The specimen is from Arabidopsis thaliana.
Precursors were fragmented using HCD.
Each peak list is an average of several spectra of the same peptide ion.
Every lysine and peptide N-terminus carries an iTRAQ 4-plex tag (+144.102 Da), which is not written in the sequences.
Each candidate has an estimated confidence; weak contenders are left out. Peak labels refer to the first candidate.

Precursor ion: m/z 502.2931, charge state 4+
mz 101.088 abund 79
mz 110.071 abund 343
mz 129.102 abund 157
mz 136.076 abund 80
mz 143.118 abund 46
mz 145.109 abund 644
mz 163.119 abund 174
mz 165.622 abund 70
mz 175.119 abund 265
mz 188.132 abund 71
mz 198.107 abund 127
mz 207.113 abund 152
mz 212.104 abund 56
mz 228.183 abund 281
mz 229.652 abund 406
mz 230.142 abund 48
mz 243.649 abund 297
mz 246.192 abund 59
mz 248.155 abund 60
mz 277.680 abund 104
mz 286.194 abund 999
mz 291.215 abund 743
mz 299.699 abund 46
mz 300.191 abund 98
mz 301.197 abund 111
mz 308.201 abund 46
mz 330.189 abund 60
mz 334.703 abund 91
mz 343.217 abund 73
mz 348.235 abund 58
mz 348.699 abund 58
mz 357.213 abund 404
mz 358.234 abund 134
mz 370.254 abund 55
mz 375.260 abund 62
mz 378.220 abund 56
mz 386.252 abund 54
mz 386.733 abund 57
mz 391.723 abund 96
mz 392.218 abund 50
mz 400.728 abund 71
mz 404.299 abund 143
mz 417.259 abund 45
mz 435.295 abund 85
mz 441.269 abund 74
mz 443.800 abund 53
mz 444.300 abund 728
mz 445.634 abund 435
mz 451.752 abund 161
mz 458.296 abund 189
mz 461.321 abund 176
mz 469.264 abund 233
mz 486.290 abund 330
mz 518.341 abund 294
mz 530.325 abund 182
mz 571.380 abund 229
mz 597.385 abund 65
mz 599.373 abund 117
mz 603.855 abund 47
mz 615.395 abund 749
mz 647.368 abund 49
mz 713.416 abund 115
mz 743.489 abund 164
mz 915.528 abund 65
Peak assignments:
m/z 145.109: whole tag
m/z 212.104: int PGG
m/z 243.649: b3++
m/z 291.215: y1+
m/z 300.191: b4++
m/z 308.201: y5++
m/z 348.699: b5-NH3++
m/z 357.213: b5++
m/z 358.234: b2+
m/z 370.254: int KP
m/z 391.723: b6-H2O++
m/z 392.218: b6-NH3++
m/z 400.728: b6++
m/z 404.299: y2+
m/z 444.300: y6++
m/z 458.296: a3+
m/z 461.321: y3+
m/z 469.264: b3-NH3+
m/z 486.290: b3+
m/z 518.341: y4+
m/z 530.325: y8++
m/z 571.380: a4+
m/z 599.373: b4+
m/z 603.855: y9++
m/z 615.395: y5+
m/z 647.368: y10++
m/z 713.416: b5+
Matches: {"RGQINSFGDKPGGLK": 0.99}
Modifications: only the fixed ones; Molecular formula: C80[13C]9H148N25[15N]3O24; Calculated monoisotopic mass: 2005.1434 Da; Matched intensity: 54%; Bonds covered: 12 of 14; Source protein: Elongation factor G, chloroplastic (CPEFG, Q9SI75); Protein positions: 714-728; Order taken from the database: R1-G2, G8-D9